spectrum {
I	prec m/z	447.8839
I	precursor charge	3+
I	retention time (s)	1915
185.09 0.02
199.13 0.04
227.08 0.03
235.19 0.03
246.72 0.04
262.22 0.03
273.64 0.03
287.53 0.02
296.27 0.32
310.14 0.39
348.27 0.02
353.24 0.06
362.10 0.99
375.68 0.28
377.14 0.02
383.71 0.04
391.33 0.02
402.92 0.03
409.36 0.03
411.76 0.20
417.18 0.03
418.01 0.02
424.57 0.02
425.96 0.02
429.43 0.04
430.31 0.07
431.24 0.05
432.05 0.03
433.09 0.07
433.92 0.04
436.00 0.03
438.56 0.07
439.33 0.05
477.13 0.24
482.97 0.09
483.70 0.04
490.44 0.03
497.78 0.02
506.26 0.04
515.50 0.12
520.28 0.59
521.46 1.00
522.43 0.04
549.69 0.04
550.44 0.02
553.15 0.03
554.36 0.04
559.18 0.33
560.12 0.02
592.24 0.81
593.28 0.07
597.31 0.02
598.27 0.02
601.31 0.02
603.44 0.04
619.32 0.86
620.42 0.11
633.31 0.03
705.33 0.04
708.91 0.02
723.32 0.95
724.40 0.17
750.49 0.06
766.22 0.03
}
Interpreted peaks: b2-NH3+ = 227.08; b5++ = 310.14; y3+ = 348.27; y6++ = 362.10; b6++ = 375.68; y7++ = 411.76; y4+ = 477.13; b4+ = 520.28; y5+ = 592.24; y5+ iso1 = 593.28; b5+ = 619.32; b5+ iso1 = 620.42; y6+ = 723.32; y6+ iso1 = 724.40
Best match: DKYIVMDENSK - near certain
Elemental formula: C57H92N14O21S | Calculated mass: 1340.6282 Da | Precursor error: +1.2 ppm | Matched intensity: 63% | Bonds covered: 5 of 10 | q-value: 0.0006 | Residues whose order the peaks leave open: D1-I4, N9-K11

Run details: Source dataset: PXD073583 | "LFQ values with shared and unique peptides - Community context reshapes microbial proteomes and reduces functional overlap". Experimental condition: medium: YCFA medium. The enzyme used for digestion was trypsin. MS2 fragmentation method: CID. Fragments were measured at unit resolution, so match them within 0.5 m/z.